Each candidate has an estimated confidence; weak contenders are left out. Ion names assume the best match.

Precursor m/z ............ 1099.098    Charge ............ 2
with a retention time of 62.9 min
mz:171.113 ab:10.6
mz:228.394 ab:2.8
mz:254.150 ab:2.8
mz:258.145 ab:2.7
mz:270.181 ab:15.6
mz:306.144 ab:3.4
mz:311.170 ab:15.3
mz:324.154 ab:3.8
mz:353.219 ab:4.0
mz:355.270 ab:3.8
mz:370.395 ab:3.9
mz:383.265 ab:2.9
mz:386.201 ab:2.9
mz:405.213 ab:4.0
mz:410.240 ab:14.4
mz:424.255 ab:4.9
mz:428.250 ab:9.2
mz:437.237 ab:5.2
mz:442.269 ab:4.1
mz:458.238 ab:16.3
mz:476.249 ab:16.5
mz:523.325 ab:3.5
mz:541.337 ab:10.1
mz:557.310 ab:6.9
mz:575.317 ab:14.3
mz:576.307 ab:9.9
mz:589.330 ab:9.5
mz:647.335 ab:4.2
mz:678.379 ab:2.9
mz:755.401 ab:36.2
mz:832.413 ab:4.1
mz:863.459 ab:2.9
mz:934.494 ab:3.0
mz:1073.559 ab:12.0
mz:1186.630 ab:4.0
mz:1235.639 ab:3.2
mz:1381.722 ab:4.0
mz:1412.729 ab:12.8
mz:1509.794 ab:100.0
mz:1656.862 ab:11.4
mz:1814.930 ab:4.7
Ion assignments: y6 at 647.34; y8 +NA at 832.41; y11 +GAL at 1073.56; y12 +I at 1186.63; y14 +PE at 1412.73; y15 +P at 1509.79; y15^2 at 755.40; y16 +F at 1656.86; y18 +SA at 1814.93; b2 +VA at 171.11; b3 +V at 270.18; b4 +I at 383.27; b6 +SA at 541.34; y2-NH3 at 258.15; y3-H2O at 386.20; b6-H2O at 523.33; a4 at 355.27; internal-SAF at 306.14; internal-PPE at 324.15; internal-PPEI at 437.24
Proposed peptides: {"VAVISAFPPEIGALNAATAEQK": "almost certain, 99%"}
Formula: C99H161N25O31
Theoretical neutral mass: 2196.1790 Da
Matched intensity: 62%
Protein: Nucleoside phosphorylase (CCNA_02349, A0A0H3C8U9)
Organism: Caulobacter vibrioides
Observed mass: 2196.181 Da
Residues whose order the peaks leave open: V1-A2, S5-A6, P9-E10, G12-L14, N15-A16, A17-K22

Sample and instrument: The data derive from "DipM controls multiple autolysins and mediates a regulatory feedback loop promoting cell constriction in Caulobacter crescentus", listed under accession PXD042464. Sample species: Caulobacter vibrioides. Experimental condition: strain: NA1000 derivative; material: cells; extract: anti-FLAG co-immunoprecipitation after formaldehyde crosslinking. The digest was prepared with trypsin. MS2 spectra: HCD, acquired on Q Exactive Plus.